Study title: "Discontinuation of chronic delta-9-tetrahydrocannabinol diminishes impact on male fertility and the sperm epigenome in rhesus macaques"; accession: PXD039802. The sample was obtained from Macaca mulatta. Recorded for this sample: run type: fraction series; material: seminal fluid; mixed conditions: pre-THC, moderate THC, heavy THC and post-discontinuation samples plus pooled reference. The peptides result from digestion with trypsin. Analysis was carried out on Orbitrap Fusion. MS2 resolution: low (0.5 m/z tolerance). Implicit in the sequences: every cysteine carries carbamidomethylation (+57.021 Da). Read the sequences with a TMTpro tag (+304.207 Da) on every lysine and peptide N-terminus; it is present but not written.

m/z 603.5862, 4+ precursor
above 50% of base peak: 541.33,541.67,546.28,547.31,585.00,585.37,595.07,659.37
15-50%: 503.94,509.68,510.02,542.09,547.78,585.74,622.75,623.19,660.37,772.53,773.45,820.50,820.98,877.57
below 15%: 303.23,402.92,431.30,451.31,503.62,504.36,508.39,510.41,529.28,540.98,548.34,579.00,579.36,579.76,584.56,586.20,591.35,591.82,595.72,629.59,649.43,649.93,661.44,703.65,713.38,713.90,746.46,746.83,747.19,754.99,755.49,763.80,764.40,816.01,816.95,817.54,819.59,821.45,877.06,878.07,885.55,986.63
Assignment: DKADCVQTLLLDQQR (99%)
Mods: only the fixed ones
Elemental formula: C90[13C]14H177N25[15N]4O33S
Mass error: +0.9 ppm
Matched intensity: 23%
Cleavages seen: 8 of 14
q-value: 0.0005
Peak labels: {"303.23": "y2", "431.30": "y3", "546.28": "y4", "659.37": "y5", "772.53": "y6", "885.55": "y7", "986.63": "y8", "649.43": "b6^2", "713.38": "b7^2", "763.80": "b8^2", "820.50": "b9^2", "877.06": "b10^2", "529.28": "y4-NH3", "754.99": "b8-H2O^2", "660.37": "y5 isotope", "773.45": "y6 isotope"}